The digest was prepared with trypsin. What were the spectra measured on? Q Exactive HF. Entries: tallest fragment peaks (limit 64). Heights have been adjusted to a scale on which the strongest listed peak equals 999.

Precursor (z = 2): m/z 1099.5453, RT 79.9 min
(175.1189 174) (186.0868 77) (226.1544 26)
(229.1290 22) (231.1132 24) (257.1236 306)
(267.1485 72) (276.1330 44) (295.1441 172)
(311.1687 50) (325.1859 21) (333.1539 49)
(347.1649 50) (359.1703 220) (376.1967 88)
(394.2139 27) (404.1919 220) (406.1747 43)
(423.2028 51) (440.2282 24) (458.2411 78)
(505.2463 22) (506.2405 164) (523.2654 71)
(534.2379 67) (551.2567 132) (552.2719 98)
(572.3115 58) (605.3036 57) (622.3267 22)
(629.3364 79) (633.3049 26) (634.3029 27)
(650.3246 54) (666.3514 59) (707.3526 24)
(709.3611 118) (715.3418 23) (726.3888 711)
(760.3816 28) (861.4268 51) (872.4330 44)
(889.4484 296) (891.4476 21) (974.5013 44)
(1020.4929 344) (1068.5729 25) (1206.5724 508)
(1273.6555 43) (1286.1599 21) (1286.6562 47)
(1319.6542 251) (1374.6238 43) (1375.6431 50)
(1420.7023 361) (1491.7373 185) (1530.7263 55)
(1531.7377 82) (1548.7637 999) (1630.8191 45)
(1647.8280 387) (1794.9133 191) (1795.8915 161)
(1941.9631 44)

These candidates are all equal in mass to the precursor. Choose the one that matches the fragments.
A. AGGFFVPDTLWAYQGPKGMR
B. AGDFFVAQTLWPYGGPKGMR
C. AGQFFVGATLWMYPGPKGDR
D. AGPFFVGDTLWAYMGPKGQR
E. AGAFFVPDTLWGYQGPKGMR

Answer: C, AGQFFVGATLWMYPGPKGDR. Matched b and y fragment ions: 3 for A, 1 for B, 20 for C, 1 for D and 2 for E.

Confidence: 0.99
Interpreted peaks:
ion	m/z
y(14)	1548.7637
y(7)	726.3888
y(10)	1206.5724
y(15)	1647.8280
y(12)	1420.7023
y(9)	1020.4929
b(3)	257.1236
y(8)	889.4484
y(11)	1319.6542
b(4)	404.1919
y(16)	1794.9133
y(13)	1491.7373
y(1)	175.1189
int(FF)	295.1441
b(5)	551.2567
y(7)-NH3	709.3611
a(4)	376.1967
y(14)-NH3	1531.7377
y(6)	629.3364
int(GQ)	186.0868
int(FF-CO)	267.1485
a(5)	523.2654
b(5)-NH3	534.2379
y(5)	572.3115
b(6)	650.3246
int(QFF)	423.2028
b(9)-H2O	861.4268
y(3)	347.1649
int(GQF)	333.1539
y(15)-NH3	1630.8191
b(10)-H2O	974.5013
y(17)	1941.9631
int(QF)	276.1330
y(8)-NH3	872.4330
b(8)-H2O	760.3816
int(FFV)	394.2139
int(PK)	226.1544
b(6)-NH3	633.3049
b(7)	707.3526
a(3)	229.1290